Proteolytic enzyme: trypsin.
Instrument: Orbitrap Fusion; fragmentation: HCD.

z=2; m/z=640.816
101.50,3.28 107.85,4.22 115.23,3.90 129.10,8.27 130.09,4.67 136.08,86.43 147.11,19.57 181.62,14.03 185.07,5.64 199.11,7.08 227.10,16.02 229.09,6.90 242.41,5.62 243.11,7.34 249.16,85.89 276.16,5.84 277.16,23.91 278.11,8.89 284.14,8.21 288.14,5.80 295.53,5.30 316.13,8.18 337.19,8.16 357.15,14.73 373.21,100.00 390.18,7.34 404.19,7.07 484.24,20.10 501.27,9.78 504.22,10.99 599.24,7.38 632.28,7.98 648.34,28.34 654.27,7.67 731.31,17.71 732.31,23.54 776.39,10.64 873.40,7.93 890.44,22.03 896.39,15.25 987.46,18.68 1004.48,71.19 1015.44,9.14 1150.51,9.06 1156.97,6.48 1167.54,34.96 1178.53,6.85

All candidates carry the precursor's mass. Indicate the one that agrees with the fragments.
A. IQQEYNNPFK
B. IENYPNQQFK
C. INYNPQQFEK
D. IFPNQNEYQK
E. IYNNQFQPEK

Option E: IYNNQFQPEK.

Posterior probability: 99%
Ion assignments:
y_1 +K: 147.11
y_2 +E: 276.16
y_3 +P: 373.21
y_4 +Q: 501.27
y_5 +F: 648.34
y_6 +Q: 776.39
y_7 +N: 890.44
y_8 +N: 1004.48
y_9 +Y: 1167.54
b_2 +IY: 277.16
y_1-H2O: 129.10
y_1-NH3: 130.09
y_4-NH3: 484.24
y_9-NH3: 1150.51
b_8-H2O: 987.46
a_2: 249.16
internal PE-CO: 199.11
internal PE: 227.10
internal NN: 229.09
internal NQ: 243.11
internal YN: 278.11
internal NNQ: 357.15
internal NQF: 390.18
internal QFQ: 404.19
internal NNQF: 504.22
immonium Y: 136.08